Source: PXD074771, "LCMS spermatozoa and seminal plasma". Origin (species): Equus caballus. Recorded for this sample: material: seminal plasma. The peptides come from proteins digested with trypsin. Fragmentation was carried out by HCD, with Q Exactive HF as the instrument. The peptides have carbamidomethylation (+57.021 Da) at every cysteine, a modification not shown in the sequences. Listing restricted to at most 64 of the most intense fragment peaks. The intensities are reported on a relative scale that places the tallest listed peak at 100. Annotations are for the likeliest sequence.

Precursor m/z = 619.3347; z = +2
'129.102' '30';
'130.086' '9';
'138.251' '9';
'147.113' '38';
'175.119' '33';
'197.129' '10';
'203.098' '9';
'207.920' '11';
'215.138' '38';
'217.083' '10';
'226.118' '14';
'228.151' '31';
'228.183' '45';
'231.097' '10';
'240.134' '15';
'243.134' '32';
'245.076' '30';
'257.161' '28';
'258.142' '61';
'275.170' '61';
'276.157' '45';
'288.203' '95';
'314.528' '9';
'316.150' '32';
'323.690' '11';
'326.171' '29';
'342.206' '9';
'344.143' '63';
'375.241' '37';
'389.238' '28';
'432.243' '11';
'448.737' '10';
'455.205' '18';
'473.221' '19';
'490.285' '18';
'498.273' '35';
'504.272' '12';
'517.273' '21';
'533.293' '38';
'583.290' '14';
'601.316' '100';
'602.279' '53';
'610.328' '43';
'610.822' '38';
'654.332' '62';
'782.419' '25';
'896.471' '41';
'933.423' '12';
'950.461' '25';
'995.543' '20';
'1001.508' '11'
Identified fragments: 175.119 is y1 +R; 288.203 is y2 +L; 517.273 is y4 +ND; 654.332 is y5 +H; 782.419 is y6 +K; 896.471 is y7 +N; 448.737 is y7^2+; 995.543 is y8 +V; 498.273 is y8^2+; 243.134 is b2 +EI; 342.206 is b3 +V; 950.461 is b8; 215.138 is a2; 610.328 is p-H2O^2+; 610.822 is p-NH3^2+
Best hit: EIVNKHNDLR
Confidence: high, 99%
Mods: none; Calculated mass: 1236.6575 Da; Explained intensity: 35%; Measured neutral mass: 1236.655 Da